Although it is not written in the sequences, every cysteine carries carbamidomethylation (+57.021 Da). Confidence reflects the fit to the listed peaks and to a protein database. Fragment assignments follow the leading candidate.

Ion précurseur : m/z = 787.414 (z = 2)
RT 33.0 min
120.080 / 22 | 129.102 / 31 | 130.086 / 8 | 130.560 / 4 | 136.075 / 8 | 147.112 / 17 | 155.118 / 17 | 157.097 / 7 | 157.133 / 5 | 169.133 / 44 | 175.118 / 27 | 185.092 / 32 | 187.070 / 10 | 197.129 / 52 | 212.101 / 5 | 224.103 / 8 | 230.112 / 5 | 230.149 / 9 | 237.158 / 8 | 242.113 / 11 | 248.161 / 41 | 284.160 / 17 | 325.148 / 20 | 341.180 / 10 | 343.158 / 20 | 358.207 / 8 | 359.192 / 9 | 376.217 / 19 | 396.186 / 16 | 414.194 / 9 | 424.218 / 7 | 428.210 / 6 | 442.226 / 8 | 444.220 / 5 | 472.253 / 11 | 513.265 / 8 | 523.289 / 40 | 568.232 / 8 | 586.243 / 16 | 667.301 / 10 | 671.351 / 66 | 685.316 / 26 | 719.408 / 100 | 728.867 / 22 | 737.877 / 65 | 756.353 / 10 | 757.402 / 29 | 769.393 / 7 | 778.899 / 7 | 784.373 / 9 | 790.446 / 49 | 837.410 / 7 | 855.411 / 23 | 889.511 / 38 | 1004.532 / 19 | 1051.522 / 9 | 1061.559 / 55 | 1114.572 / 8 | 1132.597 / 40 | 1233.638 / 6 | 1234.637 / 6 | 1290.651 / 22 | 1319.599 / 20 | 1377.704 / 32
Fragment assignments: [(147.112, "y1"), (248.161, "y2"), (376.217, "y3"), (523.289, "y4"), (719.408, "y6"), (790.446, "y7"), (889.511, "y8"), (1004.532, "y9"), (1061.559, "y10"), (1132.597, "y11"), (1233.638, "y12"), (1290.651, "y13"), (1377.704, "y14"), (737.877, "y15²⁺"), (197.129, "b2"), (284.160, "b3"), (341.180, "b4"), (442.226, "b5"), (513.265, "b6"), (685.316, "b8"), (784.373, "b9"), (855.411, "b10"), (1051.522, "b12"), (129.102, "y1-H2O"), (130.086, "y1-NH3"), (230.149, "y2-H2O"), (358.207, "y3-H2O"), (359.192, "y3-NH3"), (1114.572, "y11-H2O"), (728.867, "y15-H2O²⁺"), (424.218, "b5-H2O"), (667.301, "b8-H2O"), (837.410, "b10-H2O"), (169.133, "a2"), (778.899, "precursor-NH3²⁺"), (157.097, "internal PS-CO"), (185.092, "internal PS"), (212.101, "internal QT-H2O"), (224.103, "internal PSG-H2O"), (230.112, "internal QT"), (242.113, "internal PSG"), (343.158, "internal PSGT"), (414.194, "internal PSGTA"), (472.253, "internal PVFQ"), (120.080, "F immonium"), (1234.637, "y12 13C")]
Proposed sequence: VPSGTAGDVAPVFQTK (confidence 99%)
Theoretical neutral mass: 1572.8148 Da
Explained intensity: 78%
Bond coverage: 14 of 15
Protein: WD domain G-beta repeat protein (MXAN_3792, Q1D5U9)
Position in protein: 56-71
Observed mass: 1572.813 Da
Stretches of unproven order: P11-V12

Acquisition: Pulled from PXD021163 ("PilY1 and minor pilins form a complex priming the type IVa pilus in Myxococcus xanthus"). Sample: Myxococcus xanthus DK 1622. Protease for the digest: trypsin. The instrument in this experiment was Q Exactive.